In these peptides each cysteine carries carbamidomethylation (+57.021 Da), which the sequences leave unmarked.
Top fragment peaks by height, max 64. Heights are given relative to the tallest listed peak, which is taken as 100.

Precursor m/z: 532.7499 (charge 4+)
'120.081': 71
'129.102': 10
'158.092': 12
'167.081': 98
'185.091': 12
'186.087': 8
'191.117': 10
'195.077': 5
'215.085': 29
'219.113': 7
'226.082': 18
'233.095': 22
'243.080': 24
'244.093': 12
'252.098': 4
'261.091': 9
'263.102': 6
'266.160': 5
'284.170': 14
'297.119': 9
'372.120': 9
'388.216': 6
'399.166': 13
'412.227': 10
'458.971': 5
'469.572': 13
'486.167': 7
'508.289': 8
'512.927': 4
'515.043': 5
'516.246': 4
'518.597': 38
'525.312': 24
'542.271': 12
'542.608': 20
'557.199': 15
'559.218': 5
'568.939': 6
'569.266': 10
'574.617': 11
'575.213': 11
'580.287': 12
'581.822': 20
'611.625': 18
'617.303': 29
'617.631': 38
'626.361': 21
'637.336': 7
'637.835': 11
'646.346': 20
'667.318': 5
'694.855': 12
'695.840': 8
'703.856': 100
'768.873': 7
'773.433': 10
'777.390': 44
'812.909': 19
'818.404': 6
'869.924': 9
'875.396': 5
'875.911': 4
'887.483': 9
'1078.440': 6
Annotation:
| m/z | ion |
|---|---|
| 284.170 | y2 |
| 412.227 | y3 |
| 525.312 | y4 |
| 626.361 | y5 |
| 773.433 | y6 |
| 887.483 | y7 |
| 508.289 | y8^2 |
| 581.822 | y9^2 |
| 388.216 | y9^3 |
| 646.346 | y10^2 |
| 703.856 | y11^2 |
| 469.572 | y11^3 |
| 777.390 | y12^2 |
| 518.597 | y12^3 |
| 812.909 | y13^2 |
| 542.271 | y13^3 |
| 869.924 | y14^2 |
| 580.287 | y14^3 |
| 261.091 | b2 |
| 575.213 | b5 |
| 129.102 | y1-H2O |
| 266.160 | y2-H2O |
| 637.336 | y10-H2O^2 |
| 637.835 | y10-NH3^2 |
| 694.855 | y11-H2O^2 |
| 768.873 | y12-NH3^2 |
| 243.080 | b2-H2O |
| 372.120 | b3-H2O |
| 486.167 | b4-H2O |
| 557.199 | b5-H2O |
| 233.095 | a2 |
| 158.092 | NA-CO internal |
| 186.087 | NA internal |
| 191.117 | AF-CO internal |
| 219.113 | AF internal |
| 226.082 | EN-H2O internal |
| 244.093 | EN internal |
| 263.102 | FD internal |
| 120.081 | Imm-F |
| 542.608 | y13^3+i |
Best candidate: EMENAFDEFKNFTIQHK (firm)
Mods: none
Theoretical neutral mass: 2126.9731 Da
Precursor error: -1.2 ppm
Intensity explained: 67%
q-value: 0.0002
Protein match: Elongator complex protein 1 (elp1, O59704)
Protein positions: 897-913
Organism: Schizosaccharomyces pombe
Residues whose order the peaks leave open: E1-M2, H16-K17

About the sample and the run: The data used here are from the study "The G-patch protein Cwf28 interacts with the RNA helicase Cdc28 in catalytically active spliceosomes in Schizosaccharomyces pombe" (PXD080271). Sample from Schizosaccharomyces pombe. The sample: strain: h- cwf28-TAP::KanMX4; genotype: Cwf28 C-terminally TAP-tagged; material: tandem affinity purification eluate from cells; treatment: bait: Cwf28-TAP; medium: YE + 5S, 32 °C; extract: tandem affinity purification, tryptic digest. Digestion of the proteins employed trypsin. Which instrument and fragmentation? LTQ Orbitrap Elite and HCD.